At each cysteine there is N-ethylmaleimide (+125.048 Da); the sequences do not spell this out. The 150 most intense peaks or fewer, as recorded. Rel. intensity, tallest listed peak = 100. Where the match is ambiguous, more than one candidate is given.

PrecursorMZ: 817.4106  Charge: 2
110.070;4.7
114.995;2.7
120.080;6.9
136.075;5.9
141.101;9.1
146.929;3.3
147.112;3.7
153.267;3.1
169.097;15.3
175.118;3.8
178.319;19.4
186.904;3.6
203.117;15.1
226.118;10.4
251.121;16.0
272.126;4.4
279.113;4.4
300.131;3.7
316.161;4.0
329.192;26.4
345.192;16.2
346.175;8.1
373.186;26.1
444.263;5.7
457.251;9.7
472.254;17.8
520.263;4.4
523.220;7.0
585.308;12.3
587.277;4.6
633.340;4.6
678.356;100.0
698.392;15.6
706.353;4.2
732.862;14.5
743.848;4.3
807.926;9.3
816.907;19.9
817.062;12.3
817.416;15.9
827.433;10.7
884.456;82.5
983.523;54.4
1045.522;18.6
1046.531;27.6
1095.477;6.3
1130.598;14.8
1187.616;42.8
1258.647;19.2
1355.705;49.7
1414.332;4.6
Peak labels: 175.118 (y1 +R); 329.192 (y3 +PG); 457.251 (y4 +Q); 585.308 (y5 +Q); 698.392 (y6 +I); 827.433 (y7 +E); 884.456 (y8 +G); 983.523 (y9 +V); 1130.598 (y10 +F); 1187.616 (y11 +G); 1258.647 (y12 +A); 1355.705 (y13 +P); 678.356 (y13 2+); 279.113 (b2 +FM); 251.121 (a2); 141.101 (int PA-CO); 169.097 (int PA); 226.118 (int QP); 373.186 (int PAGF); 472.254 (int PAGFV); 120.080 (immonium F)
Interpretation: FMPAGFVGEIQQPGR (near certain)
Modified residues: none | Formula: C74H112N20O20S | Calculated monoisotopic mass: 1632.8082 Da | Share of listed intensity explained: 68% | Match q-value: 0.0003 | From protein: BY PROTMAP: gi|472587995|gb|EMS25491.1| mitochondrial ribosomal small-subunit protein Mrp51 [Rhodosporidium toruloides NP11] gi|647401502|emb|CDR47792.1| RHTO0S15e01926g1_1 [Rhodosporidium toruloides] (FGENESH: predicted gene_7.453, A0A0K3CHU2) | Protein positions: 129-143 | Species: Rhodotorula toruloides | Measured neutral mass: 1632.807 Da | Residues whose order the peaks leave open: F1-M2, P13-G14

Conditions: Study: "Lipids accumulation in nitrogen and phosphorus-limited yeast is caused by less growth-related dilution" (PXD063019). The study covers Yarrowia lipolytica and Rhodotorula toruloides. Experimental condition: strain: IFO0880; material: cells; method: label-free data-dependent acquisition, Orbitrap Fusion Lumos. Peptides were produced with trypsin as the protease. Ions fragmented via HCD.